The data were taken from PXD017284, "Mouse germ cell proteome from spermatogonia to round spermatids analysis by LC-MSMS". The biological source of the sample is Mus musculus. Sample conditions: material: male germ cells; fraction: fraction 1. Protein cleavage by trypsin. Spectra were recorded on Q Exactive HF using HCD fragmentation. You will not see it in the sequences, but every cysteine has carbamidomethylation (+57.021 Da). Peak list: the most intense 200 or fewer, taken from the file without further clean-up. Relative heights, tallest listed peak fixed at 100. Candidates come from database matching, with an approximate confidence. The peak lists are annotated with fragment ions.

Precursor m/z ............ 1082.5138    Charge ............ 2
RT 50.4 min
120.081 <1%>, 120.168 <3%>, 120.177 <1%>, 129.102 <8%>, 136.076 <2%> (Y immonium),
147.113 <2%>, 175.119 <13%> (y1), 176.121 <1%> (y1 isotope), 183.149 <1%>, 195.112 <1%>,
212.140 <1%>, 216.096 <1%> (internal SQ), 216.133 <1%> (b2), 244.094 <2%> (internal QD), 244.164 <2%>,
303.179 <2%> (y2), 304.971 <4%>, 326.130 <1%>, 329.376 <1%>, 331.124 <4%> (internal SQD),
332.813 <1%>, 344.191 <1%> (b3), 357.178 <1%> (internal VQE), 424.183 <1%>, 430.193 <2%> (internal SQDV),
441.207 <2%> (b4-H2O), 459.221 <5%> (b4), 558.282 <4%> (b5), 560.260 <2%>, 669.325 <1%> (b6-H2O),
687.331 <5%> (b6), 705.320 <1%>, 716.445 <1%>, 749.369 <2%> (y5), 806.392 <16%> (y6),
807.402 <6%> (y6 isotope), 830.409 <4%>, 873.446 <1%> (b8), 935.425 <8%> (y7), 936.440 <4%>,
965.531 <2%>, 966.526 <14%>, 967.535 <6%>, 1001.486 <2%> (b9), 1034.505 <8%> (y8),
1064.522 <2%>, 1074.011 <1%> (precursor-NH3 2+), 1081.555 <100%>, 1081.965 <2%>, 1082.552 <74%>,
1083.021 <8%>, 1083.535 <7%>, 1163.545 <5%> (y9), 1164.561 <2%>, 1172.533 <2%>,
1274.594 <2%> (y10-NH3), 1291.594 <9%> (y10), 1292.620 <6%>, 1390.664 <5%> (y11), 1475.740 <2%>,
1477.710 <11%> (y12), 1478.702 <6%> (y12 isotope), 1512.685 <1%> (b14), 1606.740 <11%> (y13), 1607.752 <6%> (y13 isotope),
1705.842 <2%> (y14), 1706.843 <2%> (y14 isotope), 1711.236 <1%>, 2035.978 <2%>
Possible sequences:
1. KSQDVESVQEVEGPYWQR | 0.99
Elemental formula: C94H142N26O33
Matched intensity: 36%
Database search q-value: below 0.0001
Protein: HEAT repeat-containing protein 1 (Heatr1, G3X9B1)
Protein positions: 1189-1206
Taxon: Mus musculus
Measured neutral mass: 2163.013 Da
Order not fixed by the main ion series: K1-S2, Y15-W16